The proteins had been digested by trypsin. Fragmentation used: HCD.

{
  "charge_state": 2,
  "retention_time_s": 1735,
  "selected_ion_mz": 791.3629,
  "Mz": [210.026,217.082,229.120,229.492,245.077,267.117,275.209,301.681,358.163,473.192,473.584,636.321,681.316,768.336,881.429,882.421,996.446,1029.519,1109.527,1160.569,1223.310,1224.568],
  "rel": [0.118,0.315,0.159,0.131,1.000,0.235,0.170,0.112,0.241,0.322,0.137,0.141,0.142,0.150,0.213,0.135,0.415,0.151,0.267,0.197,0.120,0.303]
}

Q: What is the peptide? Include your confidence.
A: DELDIDLSC[+57.0215]MDKK 0.99

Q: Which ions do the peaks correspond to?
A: a2+ = 217.082; int(LD) = 229.120; b2+ = 245.077; y2+ = 275.209; b3+ = 358.163; b4+ = 473.192; y5+ = 681.316; y6+ = 768.336; y7+ = 881.429; y8+ = 996.446; y9+ = 1109.527; y10+ = 1224.568

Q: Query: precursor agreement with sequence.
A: Calculated m/z 791.3604 implies an error of +3.2 ppm.

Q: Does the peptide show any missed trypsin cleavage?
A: Yes; the enzyme missed 1, after K12.